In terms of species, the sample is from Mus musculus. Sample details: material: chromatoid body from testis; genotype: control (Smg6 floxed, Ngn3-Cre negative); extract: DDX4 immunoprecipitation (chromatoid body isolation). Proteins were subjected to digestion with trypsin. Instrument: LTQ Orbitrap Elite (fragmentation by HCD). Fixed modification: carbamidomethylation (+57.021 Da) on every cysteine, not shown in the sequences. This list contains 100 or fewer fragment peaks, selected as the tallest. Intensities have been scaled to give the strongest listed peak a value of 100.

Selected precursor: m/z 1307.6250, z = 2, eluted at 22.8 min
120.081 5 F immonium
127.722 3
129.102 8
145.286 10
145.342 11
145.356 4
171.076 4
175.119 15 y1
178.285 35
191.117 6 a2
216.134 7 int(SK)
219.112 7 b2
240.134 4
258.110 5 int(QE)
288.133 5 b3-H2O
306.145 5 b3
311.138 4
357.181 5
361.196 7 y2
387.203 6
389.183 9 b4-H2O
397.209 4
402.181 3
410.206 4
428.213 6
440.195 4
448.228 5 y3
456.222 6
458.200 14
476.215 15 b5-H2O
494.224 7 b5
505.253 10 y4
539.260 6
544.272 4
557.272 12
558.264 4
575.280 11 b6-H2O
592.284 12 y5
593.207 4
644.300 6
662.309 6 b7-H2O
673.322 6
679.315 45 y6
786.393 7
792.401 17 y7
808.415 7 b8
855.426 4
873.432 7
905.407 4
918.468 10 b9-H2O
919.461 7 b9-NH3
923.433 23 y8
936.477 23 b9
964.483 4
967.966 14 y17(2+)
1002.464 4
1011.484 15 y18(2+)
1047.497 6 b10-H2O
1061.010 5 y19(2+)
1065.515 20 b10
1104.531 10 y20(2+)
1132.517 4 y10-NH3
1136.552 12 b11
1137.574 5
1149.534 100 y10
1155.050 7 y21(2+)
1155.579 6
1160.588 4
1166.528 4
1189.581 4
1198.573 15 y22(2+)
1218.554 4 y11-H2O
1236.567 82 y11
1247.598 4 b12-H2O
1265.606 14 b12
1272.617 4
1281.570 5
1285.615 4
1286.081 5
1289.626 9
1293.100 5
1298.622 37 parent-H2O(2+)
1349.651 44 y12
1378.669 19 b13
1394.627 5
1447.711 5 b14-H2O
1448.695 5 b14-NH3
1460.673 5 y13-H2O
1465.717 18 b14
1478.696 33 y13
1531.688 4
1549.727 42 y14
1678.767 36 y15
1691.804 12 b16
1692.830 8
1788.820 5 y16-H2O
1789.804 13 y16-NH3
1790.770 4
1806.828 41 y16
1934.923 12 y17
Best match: AFSTSVSKQEAELSPEMISSGSWR
Confidence: 99%
Precursor mass error: -1.0 ppm | Bond coverage: 21 of 23 | Protein: Phenylalanine--tRNA ligase alpha subunit (Farsa, Q8C0C7) | Residues: 180-203 | Taxon: Mus musculus | Stretches of unproven order: A1-F2, P15-E16